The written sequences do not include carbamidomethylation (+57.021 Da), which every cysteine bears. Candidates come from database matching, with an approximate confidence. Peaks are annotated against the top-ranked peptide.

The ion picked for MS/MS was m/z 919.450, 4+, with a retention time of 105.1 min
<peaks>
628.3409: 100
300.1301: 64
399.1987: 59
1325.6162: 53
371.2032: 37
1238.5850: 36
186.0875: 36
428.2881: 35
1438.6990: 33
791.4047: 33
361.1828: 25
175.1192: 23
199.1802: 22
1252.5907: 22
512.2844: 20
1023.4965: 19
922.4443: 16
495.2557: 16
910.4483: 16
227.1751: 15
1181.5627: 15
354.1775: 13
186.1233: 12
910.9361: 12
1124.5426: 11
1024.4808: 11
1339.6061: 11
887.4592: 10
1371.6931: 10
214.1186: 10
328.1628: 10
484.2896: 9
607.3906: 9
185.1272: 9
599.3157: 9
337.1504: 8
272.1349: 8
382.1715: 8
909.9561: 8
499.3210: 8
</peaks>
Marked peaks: 175.12 y_1 +R, 361.18 y_3 +AD, 628.34 y_6 +PGI, 791.40 y_7 +Y, 922.44 y_8 +M, 1023.50 y_9 +T, 1124.54 y_10 +T, 1181.56 y_11 +G, 1238.59 y_12 +G, 1325.62 y_13 +S, 1438.70 y_14 +L, 272.13 y_2-H2O, 185.13 int(IA), 186.09 int(AN), 484.29 int(VDIR)
Leading candidate: NSIMKCDVDIRKDLYANTVLSGGTTMYPGIADR
Est. probability: 0.90
Mods: only the fixed ones
Formula: C156H256N44O52S3
Calculated monoisotopic mass: 3673.7902 Da
Explained intensity: 48%
Bond coverage: 11 of 32
Neutral mass: 3673.771 Da
Residues whose order the peaks leave open: N1-V19, P28-I30, A31-D32

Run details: The sample analysed here came from Homo sapiens. Recorded for this sample: material: prostate tissue, formalin-fixed paraffin-embedded; method: Super-SILAC spike-in standard, SAX fractionation, Q Exactive; extract: whole cell protein extract, FASP digest. Fragmentation type: HCD.